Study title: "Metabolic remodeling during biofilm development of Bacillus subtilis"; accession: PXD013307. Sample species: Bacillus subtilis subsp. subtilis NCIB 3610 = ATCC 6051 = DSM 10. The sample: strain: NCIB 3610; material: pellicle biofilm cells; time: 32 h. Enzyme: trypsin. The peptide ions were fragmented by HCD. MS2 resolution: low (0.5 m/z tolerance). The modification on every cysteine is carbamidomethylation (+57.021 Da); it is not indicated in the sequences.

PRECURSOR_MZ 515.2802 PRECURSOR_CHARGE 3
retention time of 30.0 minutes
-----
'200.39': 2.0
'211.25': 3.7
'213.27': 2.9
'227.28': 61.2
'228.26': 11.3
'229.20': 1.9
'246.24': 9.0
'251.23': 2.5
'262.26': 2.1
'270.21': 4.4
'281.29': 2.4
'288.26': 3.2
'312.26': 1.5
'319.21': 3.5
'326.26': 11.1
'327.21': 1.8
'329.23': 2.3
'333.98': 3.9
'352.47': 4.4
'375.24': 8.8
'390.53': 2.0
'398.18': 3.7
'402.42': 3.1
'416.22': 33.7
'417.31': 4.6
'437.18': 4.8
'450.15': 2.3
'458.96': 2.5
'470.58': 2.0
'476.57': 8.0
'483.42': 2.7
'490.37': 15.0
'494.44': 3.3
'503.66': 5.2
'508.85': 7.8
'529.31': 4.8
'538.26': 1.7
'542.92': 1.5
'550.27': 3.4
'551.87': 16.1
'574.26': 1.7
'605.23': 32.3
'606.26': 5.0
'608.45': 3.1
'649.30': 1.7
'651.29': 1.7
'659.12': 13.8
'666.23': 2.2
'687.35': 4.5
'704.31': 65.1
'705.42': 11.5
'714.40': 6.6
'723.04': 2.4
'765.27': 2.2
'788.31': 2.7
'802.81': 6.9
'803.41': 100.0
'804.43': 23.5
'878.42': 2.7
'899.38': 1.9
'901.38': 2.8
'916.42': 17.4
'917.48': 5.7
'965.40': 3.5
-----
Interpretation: VQTLHGEIHIPGDK, probability 99%
Intensity explained: 17%
Source protein: 3-phosphoshikimate 1-carboxyvinyltransferase (aroA, P20691)
Protein positions: 6-19
Organism: Bacillus subtilis
What each peak is: y2+ +DK at 262.26, y3+ +G at 319.21, y4+ +P at 416.22, y5+ +I at 529.31, y6+ +H at 666.23, y9+ +GEI at 965.40, y9++ at 483.42, y10++ +H at 551.87, y12++ +TL at 659.12, y13++ +Q at 723.04, b3+ +VQT at 329.23, b7+ at 765.27, b8+ +I at 878.42, y4-H2O+ at 398.18, y4+ 13C at 417.31